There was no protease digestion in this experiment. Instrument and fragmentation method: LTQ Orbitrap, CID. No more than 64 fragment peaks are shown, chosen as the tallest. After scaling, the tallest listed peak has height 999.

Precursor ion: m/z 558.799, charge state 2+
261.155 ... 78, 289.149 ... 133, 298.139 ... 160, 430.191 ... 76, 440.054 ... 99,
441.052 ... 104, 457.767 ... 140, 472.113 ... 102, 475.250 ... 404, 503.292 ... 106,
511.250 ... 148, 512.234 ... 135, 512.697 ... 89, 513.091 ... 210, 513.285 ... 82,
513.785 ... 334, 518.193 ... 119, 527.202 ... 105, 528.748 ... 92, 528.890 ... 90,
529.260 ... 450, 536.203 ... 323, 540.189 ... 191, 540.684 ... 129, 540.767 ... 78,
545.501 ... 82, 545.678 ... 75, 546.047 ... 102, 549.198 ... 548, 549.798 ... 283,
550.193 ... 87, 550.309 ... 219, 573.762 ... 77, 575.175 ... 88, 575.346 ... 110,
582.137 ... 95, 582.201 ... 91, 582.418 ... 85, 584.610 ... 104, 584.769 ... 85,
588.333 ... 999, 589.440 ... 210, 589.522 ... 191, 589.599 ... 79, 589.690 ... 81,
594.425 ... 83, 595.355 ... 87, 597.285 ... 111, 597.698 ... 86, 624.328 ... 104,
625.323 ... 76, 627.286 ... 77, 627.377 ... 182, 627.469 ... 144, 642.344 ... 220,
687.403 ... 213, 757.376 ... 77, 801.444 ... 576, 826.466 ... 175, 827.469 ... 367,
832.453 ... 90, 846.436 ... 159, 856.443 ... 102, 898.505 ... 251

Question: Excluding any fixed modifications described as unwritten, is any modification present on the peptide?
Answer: No, nothing to report.

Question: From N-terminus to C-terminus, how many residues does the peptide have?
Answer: It has 10 residues.

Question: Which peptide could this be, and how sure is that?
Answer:
1) DSINVIDVNK	99%

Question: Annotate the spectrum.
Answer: 588.333 y5 | 801.444 y7 | 529.260 b5 | 475.250 y4 | 642.344 b6 | 687.403 y6 | 298.139 b3-H2O | 511.250 b5-H2O | 457.767 y8²⁺ | 512.234 b5-NH3 | 624.328 b6-H2O | 856.443 b8 | 261.155 y2 | 757.376 b7 | 430.191 b4 | 625.323 b6-NH3

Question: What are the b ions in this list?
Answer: b4, b5, b6, b7 and b8.